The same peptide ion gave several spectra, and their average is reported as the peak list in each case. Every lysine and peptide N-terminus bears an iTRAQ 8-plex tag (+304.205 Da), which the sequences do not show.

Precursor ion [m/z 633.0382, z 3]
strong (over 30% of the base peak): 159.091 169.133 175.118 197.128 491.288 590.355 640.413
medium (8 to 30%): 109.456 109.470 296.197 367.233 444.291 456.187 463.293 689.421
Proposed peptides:
- WVVLPGWDPVVAVR 90%
Mods: only the fixed ones
Matched intensity: 91%
Bond coverage: 6 of 13
Taxon: Arabidopsis thaliana
Matched peaks: W immonium = 159.091 | internal-PV-CO = 169.133 | y1 = 175.118 | internal-PV = 197.128 | internal-PVV = 296.197 | internal-VLPG = 367.233 | y4 = 444.291 | internal-PGWD = 456.187 | a1 = 463.293 | b1 = 491.288 | b2 = 590.355 | y6 = 640.413 | b3 = 689.421

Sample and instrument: Taxonomy: Arabidopsis thaliana. Method used for fragmentation: HCD.